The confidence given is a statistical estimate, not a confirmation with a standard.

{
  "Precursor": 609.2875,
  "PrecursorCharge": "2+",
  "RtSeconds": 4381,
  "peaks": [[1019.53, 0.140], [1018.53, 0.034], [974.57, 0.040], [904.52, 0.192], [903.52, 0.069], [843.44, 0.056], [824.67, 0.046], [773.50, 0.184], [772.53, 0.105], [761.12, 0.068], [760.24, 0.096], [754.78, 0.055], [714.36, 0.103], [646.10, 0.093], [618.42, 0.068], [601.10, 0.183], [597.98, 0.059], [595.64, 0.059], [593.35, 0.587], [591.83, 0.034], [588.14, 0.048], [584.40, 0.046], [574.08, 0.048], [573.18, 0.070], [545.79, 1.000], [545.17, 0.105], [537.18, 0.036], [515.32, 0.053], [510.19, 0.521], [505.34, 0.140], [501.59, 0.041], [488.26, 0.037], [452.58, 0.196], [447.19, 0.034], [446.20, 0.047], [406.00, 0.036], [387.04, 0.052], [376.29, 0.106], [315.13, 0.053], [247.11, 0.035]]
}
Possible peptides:
1) [Acetyl]-MDSEAHEK[TMT6plex] (90%)
Calculated mass: 1216.5597 Da
Precursor error: +0.6 ppm
Share of listed intensity explained: 6%
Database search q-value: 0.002
Protein: Mitochondrial nicotinamide adenine dinucleotide transporter SLC25A51 (SLC25A51, Q9H1U9)
Protein positions: 2-9
Organism: Homo sapiens
Assignments:
| m/z | ion |
|---|---|
| 824.67 | y5-H2O |
| 376.29 | y1 or b3 |
| 505.34 | y2 or b4 |

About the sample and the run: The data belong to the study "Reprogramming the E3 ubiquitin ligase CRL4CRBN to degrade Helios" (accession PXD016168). Organism: Homo sapiens. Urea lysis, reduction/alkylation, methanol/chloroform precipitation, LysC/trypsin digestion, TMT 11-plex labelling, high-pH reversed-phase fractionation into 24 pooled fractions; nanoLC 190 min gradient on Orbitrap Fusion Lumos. Recorded for this sample: run type: fraction series; strain: Jurkat; material: cells; health: T-cell acute lymphoblastic leukemia cell line; time: 4 hours; tmt channels: vehicle (DMSO) x3, ALV1 1 µM, ALV2 1 µM; fraction: 22. The proteins were cleaved with trypsin. Spectra were acquired by CID fragmentation; the instrument was Orbitrap Fusion Lumos. Fragments were measured at unit resolution, so match them within 0.5 m/z.